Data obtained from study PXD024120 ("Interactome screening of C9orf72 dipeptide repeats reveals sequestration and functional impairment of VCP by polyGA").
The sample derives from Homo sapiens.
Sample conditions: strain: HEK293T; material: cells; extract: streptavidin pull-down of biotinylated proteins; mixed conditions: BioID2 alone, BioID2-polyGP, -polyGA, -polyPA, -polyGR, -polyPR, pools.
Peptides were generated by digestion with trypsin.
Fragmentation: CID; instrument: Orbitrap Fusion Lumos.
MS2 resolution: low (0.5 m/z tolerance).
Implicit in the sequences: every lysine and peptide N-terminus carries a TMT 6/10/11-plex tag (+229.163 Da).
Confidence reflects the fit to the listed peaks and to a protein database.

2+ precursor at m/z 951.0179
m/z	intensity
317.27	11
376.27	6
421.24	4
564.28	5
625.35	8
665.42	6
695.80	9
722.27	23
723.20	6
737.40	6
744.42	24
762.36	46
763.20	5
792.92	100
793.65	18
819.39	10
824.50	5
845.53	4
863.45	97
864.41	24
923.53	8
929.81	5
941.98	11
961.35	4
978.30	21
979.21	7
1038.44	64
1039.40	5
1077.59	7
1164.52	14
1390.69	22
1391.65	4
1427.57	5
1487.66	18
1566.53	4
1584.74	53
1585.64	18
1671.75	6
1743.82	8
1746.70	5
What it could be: {"SPPPESVDTPTSTK": "confident"}
Mods: only the fixed ones; Molecular formula: C77[13C]8H139N17[15N]2O29; Error: +0.9 ppm; Explained intensity: 85%; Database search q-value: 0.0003; Species: Homo sapiens; Order not fixed by the main ion series: P4-E5, S12-T13
Ion assignments:
317.27	11	b1
376.27	6	y1
421.24	4	none
564.28	5	y3
625.35	8	none
665.42	6	y4
695.80	9	y11++
722.27	23	none
723.20	6	none
737.40	6	b5
744.42	24	y5-H2O or y12++
762.36	46	y5
763.20	5	y5 13C
792.92	100	y13++
793.65	18	none
819.39	10	none
824.50	5	b6
845.53	4	y6-H2O
863.45	97	y6
864.41	24	y6 13C
923.53	8	b7
929.81	5	none
941.98	11	precursor-H2O++
961.35	4	y7-NH3
978.30	21	y7
979.21	7	y7 13C
1038.44	64	b8
1039.40	5	b8 13C
1077.59	7	y8
1164.52	14	y9
1390.69	22	y11
1391.65	4	y11 13C
1427.57	5	none
1487.66	18	y12
1566.53	4	none
1584.74	53	y13
1585.64	18	y13 13C
1671.75	6	none
1743.82	8	none
1746.70	5	none